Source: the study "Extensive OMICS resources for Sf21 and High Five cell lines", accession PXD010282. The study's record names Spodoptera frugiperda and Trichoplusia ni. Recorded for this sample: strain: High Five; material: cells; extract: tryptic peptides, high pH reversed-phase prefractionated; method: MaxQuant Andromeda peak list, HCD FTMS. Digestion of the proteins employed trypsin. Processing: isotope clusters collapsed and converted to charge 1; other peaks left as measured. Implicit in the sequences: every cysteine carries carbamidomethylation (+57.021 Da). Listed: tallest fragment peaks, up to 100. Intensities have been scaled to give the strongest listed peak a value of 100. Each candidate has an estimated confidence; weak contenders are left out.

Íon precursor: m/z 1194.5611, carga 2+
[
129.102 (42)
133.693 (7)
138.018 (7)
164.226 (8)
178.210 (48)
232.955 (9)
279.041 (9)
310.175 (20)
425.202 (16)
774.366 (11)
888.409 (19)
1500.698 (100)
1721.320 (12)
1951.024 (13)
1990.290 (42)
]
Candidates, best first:
1. FGKPNENTPSEWLNSYVDYK 0.90
Precursor mass error: +0.3 ppm
Share of listed intensity explained: 57%
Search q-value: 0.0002
Source protein: H/ACA ribonucleoprotein complex subunit 4-like (LOC113492352, A0A7E5VBG0)
Residues the ladder does not order: F1-T8, P9-L13, S15-V17, Y19-K20
Identified fragments: 129.102 [y1-H2O]; 310.175 [y2]; 425.202 [y3]; 774.366 [y6]; 888.409 [b8]; 1500.698 [b13]